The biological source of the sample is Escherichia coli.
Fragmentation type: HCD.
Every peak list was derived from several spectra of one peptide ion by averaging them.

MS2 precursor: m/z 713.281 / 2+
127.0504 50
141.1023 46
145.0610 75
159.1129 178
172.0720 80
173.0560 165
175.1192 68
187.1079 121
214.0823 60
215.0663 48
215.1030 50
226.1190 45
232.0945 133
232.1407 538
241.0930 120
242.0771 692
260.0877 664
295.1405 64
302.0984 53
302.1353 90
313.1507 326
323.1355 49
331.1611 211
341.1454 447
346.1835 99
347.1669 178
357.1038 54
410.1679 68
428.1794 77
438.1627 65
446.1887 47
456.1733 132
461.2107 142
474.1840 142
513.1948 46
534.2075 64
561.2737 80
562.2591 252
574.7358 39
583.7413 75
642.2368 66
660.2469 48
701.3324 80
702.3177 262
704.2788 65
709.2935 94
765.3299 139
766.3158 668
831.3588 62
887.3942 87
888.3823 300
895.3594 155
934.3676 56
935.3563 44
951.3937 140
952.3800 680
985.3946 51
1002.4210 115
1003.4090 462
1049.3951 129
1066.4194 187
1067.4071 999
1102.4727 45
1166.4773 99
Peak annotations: 145.0610 -> a2 | 159.1129 -> int. SV-CO | 173.0560 -> b2 | 175.1192 -> y1 | 187.1079 -> int. SV | 215.1030 -> int. VD | 232.0945 -> a3 | 232.1407 -> y2 | 242.0771 -> b3-H2O | 260.0877 -> b3 | 302.0984 -> int. DGE | 302.1353 -> int. SVD | 341.1454 -> b4-H2O | 347.1669 -> y3 | 446.1887 -> a5 | 456.1733 -> b5-H2O | 461.2107 -> y4 | 474.1840 -> b5 | 513.1948 -> b6-H2O | 534.2075 -> y10 2+ | 562.2591 -> y5 | 574.7358 -> y11-H2O 2+ | 583.7413 -> y11 2+ | 642.2368 -> b7-H2O | 660.2469 -> b7 | 702.3177 -> y7-CH4SO | 704.2788 -> precursor-H2O 2+ | 709.2935 -> y6 | 766.3158 -> y7 | 831.3588 -> y8-CH4SO | 888.3823 -> y9-CH4SO | 895.3594 -> y8 | 934.3676 -> y9-H2O | 935.3563 -> y9-NH3 | 952.3800 -> y9 | 1003.4090 -> y10-CH4SO | 1049.3951 -> y10-H2O | 1067.4071 -> y10 | 1102.4727 -> y11-CH4SO | 1166.4773 -> y11
Ranking:
1. N(+0.98)GSVDGEGM(+15.99)TNN(+0.98)GR (probable)
Molecular formula: C52H84N18O27S
Share of listed intensity explained: 79%
Cleavages seen: 12 of 13
Residues whose order the peaks leave open: N1-G2